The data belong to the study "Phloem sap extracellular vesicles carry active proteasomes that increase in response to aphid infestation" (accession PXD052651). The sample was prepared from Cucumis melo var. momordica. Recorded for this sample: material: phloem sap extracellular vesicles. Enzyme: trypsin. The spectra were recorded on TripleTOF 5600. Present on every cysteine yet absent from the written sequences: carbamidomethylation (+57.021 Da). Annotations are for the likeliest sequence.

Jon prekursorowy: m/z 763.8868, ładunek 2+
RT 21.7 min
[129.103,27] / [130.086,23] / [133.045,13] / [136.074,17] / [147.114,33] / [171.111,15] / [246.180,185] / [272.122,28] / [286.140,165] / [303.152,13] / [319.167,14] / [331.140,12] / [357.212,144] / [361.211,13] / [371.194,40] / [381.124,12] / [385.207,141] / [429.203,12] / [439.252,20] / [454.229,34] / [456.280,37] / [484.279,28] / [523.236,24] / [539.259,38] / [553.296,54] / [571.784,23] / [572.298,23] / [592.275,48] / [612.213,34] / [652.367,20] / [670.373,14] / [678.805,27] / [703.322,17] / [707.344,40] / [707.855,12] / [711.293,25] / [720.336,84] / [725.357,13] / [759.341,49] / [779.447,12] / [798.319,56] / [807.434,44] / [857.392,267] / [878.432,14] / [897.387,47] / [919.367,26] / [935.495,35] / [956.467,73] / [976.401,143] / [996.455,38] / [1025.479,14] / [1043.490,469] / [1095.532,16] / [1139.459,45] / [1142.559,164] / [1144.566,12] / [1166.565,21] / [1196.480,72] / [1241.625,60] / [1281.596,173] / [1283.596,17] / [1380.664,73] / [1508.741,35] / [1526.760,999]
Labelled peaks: y1 +K (147.114); y2 +V (246.180); y3 +D (361.211); y5 +CA (592.275); y6 +Q (720.336); y7 +H (857.392); y7^2 (429.203); y8 +V (956.467); y9 +S (1043.490); y10 +V (1142.559); y10^2 (571.784); y11 +V (1241.625); y13^2 +GD (707.344); b2 +LG (171.111); b3 +D (286.140); b4 +V (385.207); b5 +V (484.279); b7 +SV (670.373); b8 +H (807.434); b9 +Q (935.495); b10 +C (1095.532); b11 +A (1166.565); b12 +D (1281.596); b13 +V (1380.664); y1-H2O (129.103); y1-NH3 (130.086); y9-H2O (1025.479); b6-H2O (553.296); b7-H2O (652.367); b10-H2O^2 (539.259); a4 (357.212); a5 (456.280); a8 (779.447); prec (1526.760); internal GDV (272.122); internal GDVV (371.194); imm C(cam) (133.045)
Peptide call: LGDVVSVHQCADVK (prob. 99%)
Mods: only the fixed ones
Theoretical neutral mass: 1525.7559 Da
Precursor error: +2.1 ppm
Intensity explained: 81%
Cleavages seen: 13 of 13
Order not shown by the fragments: none